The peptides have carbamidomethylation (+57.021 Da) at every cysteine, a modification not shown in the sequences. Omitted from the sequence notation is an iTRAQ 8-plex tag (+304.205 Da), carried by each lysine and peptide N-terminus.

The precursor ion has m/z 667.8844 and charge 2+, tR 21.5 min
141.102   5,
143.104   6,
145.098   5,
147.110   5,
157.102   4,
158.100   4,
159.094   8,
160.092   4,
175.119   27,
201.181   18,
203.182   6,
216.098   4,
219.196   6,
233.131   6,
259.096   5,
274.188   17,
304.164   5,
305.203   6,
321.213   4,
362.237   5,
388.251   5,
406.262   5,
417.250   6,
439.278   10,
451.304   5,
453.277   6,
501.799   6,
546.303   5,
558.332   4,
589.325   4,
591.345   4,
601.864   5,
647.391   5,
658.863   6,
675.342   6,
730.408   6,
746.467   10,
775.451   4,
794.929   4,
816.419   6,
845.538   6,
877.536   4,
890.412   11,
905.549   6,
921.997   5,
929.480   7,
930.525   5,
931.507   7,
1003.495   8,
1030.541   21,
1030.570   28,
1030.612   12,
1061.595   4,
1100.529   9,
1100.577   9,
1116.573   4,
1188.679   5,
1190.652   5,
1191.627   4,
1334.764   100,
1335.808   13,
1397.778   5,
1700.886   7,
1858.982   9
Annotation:
y1+: 175.119
y2+: 274.188
b1+: 406.262
b4+: 746.467
b6+: 1061.595
imm. W: 159.094
ID: TIQVWEVR
Conf.: 90%
Modifications: only the fixed ones; Elemental formula: C54[13C]7H99N16[15N]O16; Precursor mass error: -8.9 ppm; Matched intensity: 13%; Bonds covered: 4 of 7; Measured neutral mass: 1333.754 Da; Stretches of unproven order: I2-V4, W5-E6

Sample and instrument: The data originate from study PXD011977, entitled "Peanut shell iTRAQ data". Taxonomy: Arachis hypogaea. The proteins were cleaved with trypsin. The measurements were made on TripleTOF 5600.